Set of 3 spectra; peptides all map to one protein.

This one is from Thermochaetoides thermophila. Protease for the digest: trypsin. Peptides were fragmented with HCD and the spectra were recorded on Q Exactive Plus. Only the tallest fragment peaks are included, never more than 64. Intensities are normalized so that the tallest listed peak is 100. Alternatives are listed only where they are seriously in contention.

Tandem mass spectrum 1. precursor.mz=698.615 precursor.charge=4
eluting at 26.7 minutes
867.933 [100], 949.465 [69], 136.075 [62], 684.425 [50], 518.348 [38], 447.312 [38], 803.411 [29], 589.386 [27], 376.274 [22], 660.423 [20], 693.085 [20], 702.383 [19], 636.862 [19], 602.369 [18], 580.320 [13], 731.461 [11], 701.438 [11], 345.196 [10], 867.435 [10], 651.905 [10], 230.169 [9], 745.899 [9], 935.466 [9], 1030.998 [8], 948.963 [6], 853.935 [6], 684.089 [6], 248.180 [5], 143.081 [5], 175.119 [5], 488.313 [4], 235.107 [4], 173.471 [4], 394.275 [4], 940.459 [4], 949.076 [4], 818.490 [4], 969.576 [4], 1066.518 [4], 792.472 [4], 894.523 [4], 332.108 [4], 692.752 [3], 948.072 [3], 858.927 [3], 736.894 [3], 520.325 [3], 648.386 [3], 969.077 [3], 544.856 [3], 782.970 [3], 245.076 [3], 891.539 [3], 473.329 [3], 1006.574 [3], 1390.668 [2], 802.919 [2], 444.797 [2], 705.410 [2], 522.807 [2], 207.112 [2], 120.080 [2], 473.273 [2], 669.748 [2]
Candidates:
#1 (tmt)-N(deam)GK(tmt)GEVDLMSDEYYAAAAAK(tmt) (near certain)
Ions assigned:
867.933 [100] "b12^2", 949.465 [69] "b13^2", 136.075 [62] "imm. Y", 684.425 [50] "none", 518.348 [38] "y3", 447.312 [38] "y2", 803.411 [29] "b11^2", 589.386 [27] "y4", 376.274 [22] "y1", 660.423 [20] "y5", 693.085 [20] "none", 702.383 [19] "b9^2", 636.862 [19] "b8^2", 602.369 [18] "none", 580.320 [13] "b7^2", 731.461 [11] "y6", 701.438 [11] "none", 345.196 [10] "b1", 867.435 [10] "none", 651.905 [10] "none", 230.169 [9] "intact tag", 745.899 [9] "b10^2", 935.466 [9] "none", 1030.998 [8] "b14^2", 948.963 [6] "none", 853.935 [6] "none", 684.089 [6] "none", 248.180 [5] "none", 143.081 [5] "int(AA)", 175.119 [5] "none", 488.313 [4] "none", 235.107 [4] "int(YA)", 173.471 [4] "none", 394.275 [4] "none", 940.459 [4] "b13-18^2", 949.076 [4] "none", 818.490 [4] "none", 969.576 [4] "none", 1066.518 [4] "b15^2", 792.472 [4] "none", 894.523 [4] "y7", 332.108 [4] "int(SDE)", 692.752 [3] "none", 948.072 [3] "none", 858.927 [3] "b12-18^2", 736.894 [3] "b10-18^2", 520.325 [3] "none", 648.386 [3] "none", 969.077 [3] "none", 544.856 [3] "none", 782.970 [3] "none", 245.076 [3] "int(DE)", 891.539 [3] "none", 473.329 [3] "none", 1006.574 [3] "none", 1390.668 [2] "none", 802.919 [2] "none", 444.797 [2] "none", 705.410 [2] "none", 522.807 [2] "b6^2", 207.112 [2] "int(YA-28)", 120.080 [2] "none", 473.273 [2] "b5^2", 669.748 [2] "none"

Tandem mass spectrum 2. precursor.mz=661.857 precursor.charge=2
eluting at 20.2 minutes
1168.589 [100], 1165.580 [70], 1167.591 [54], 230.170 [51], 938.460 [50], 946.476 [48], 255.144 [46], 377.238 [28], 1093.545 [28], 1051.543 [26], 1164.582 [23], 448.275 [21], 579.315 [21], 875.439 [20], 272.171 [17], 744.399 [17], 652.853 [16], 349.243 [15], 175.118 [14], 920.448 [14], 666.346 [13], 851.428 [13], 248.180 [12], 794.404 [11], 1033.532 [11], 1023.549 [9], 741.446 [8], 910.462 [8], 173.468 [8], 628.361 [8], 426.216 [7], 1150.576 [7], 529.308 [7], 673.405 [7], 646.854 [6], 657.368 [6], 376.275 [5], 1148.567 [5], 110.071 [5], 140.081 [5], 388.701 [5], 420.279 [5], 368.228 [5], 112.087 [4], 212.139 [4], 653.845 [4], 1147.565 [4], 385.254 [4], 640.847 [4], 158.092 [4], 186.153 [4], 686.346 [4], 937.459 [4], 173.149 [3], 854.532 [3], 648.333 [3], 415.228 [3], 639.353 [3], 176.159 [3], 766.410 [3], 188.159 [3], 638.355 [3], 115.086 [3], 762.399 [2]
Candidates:
#1 (tmt)-FAMSQGSLPR (near certain)
Ions assigned:
1168.589 [100] "none", 1165.580 [70] "none", 1167.591 [54] "none", 230.170 [51] "intact tag", 938.460 [50] "b7", 946.476 [48] "y9", 255.144 [46] "y2-17", 377.238 [28] "b1", 1093.545 [28] "none", 1051.543 [26] "b8", 1164.582 [23] "none", 448.275 [21] "b2", 579.315 [21] "b3", 875.439 [20] "y8", 272.171 [17] "y2", 744.399 [17] "y7", 652.853 [16] "precursor-18^2", 349.243 [15] "a1", 175.118 [14] "y1", 920.448 [14] "b7-18", 666.346 [13] "b4", 851.428 [13] "b6", 248.180 [12] "none", 794.404 [11] "b5", 1033.532 [11] "b8-18", 1023.549 [9] "a8", 741.446 [8] "none", 910.462 [8] "a7", 173.468 [8] "none", 628.361 [8] "none", 426.216 [7] "none", 1150.576 [7] "none", 529.308 [7] "y5", 673.405 [7] "none", 646.854 [6] "none", 657.368 [6] "y6", 376.275 [5] "none", 1148.567 [5] "none", 110.071 [5] "none", 140.081 [5] "none", 388.701 [5] "none", 420.279 [5] "a2", 368.228 [5] "y3-17", 112.087 [4] "imm. R-17", 212.139 [4] "none", 653.845 [4] "none", 1147.565 [4] "none", 385.254 [4] "y3", 640.847 [4] "none", 158.092 [4] "y1-17", 186.153 [4] "none", 686.346 [4] "none", 937.459 [4] "none", 173.149 [3] "none", 854.532 [3] "none", 648.333 [3] "b4-18", 415.228 [3] "none", 639.353 [3] "y6-18", 176.159 [3] "none", 766.410 [3] "a5", 188.159 [3] "none", 638.355 [3] "a4", 115.086 [3] "none", 762.399 [2] "none"

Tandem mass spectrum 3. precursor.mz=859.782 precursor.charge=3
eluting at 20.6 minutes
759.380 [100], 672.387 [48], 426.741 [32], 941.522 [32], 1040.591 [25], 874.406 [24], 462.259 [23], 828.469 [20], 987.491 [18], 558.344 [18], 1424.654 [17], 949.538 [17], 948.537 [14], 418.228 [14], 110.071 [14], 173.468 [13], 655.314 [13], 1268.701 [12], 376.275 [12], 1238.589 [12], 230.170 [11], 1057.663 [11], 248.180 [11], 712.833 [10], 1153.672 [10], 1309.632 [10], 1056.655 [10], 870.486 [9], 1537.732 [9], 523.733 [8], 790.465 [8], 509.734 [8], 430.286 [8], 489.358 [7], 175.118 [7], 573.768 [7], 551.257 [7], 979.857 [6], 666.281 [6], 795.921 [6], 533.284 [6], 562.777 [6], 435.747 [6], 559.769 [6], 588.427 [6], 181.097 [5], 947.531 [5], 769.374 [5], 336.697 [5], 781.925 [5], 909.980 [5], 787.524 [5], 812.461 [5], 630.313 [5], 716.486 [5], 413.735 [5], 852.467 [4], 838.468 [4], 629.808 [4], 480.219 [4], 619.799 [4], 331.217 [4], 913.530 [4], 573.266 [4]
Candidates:
#1 (tmt)-TVQNPTAVIN(deam)AGGHLDPEMVQR (near certain)
Ions assigned:
759.380 [100] "y6", 672.387 [48] "b4", 426.741 [32] "none", 941.522 [32] "b7", 1040.591 [25] "b8", 874.406 [24] "y7", 462.259 [23] "none", 828.469 [20] "none", 987.491 [18] "y8", 558.344 [18] "b3", 1424.654 [17] "y13", 949.538 [17] "none", 948.537 [14] "none", 418.228 [14] "none", 110.071 [14] "imm. H", 173.468 [13] "none", 655.314 [13] "y12^2", 1268.701 [12] "b10", 376.275 [12] "none", 1238.589 [12] "y11", 230.170 [11] "intact tag", 1057.663 [11] "none", 248.180 [11] "none", 712.833 [10] "y13^2", 1153.672 [10] "b9", 1309.632 [10] "y12", 1056.655 [10] "none", 870.486 [9] "b6", 1537.732 [9] "y14", 523.733 [8] "none", 790.465 [8] "none", 509.734 [8] "none", 430.286 [8] "b2", 489.358 [7] "none", 175.118 [7] "y1", 573.768 [7] "none", 551.257 [7] "none", 979.857 [6] "none", 666.281 [6] "none", 795.921 [6] "b14^2", 533.284 [6] "y4", 562.777 [6] "y9^2", 435.747 [6] "none", 559.769 [6] "none", 588.427 [6] "none", 181.097 [5] "none", 947.531 [5] "none", 769.374 [5] "y14^2", 336.697 [5] "none", 781.925 [5] "none", 909.980 [5] "b16^2", 787.524 [5] "none", 812.461 [5] "none", 630.313 [5] "none", 716.486 [5] "none", 413.735 [5] "none", 852.467 [4] "b15^2", 838.468 [4] "none", 629.808 [4] "none", 480.219 [4] "none", 619.799 [4] "y11^2", 331.217 [4] "b1", 913.530 [4] "a7", 573.266 [4] "none"

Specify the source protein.
MIF4G domain-containing protein (CTHT_0071550, G0SFP0, Chaetomium thermophilum).